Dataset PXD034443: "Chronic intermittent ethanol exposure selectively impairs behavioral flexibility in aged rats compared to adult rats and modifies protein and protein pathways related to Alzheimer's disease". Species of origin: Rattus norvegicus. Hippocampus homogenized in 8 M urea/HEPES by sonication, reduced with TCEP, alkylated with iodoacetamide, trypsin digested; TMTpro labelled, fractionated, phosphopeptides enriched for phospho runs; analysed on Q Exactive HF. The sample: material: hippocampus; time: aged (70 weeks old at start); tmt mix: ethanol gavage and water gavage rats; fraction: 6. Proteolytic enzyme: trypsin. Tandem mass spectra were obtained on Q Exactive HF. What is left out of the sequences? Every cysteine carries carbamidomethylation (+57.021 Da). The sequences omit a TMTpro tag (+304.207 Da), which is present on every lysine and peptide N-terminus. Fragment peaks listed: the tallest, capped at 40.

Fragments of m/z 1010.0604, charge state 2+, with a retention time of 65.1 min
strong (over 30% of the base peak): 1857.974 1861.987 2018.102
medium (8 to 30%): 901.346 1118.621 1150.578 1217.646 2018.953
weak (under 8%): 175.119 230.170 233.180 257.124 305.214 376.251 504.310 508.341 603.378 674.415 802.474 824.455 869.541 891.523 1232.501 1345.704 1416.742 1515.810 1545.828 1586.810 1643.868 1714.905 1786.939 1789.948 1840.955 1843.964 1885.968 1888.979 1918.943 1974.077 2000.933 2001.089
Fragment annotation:
mz,ion
305.214,whole tag
376.251,b1
504.310,b2
508.341,y2
603.378,b3
674.415,b4
802.474,b5
869.541,y5
1150.578,b9
1217.646,y9
1345.704,y10
1416.742,y11
1515.810,y12
1643.868,y13
Top hit: AQVAQPGGDTIFGK, carrying a sodium ion in place of a proton (+21.982 Da) at an undetermined site [very likely, 90%]
Protein's organism: Rattus norvegicus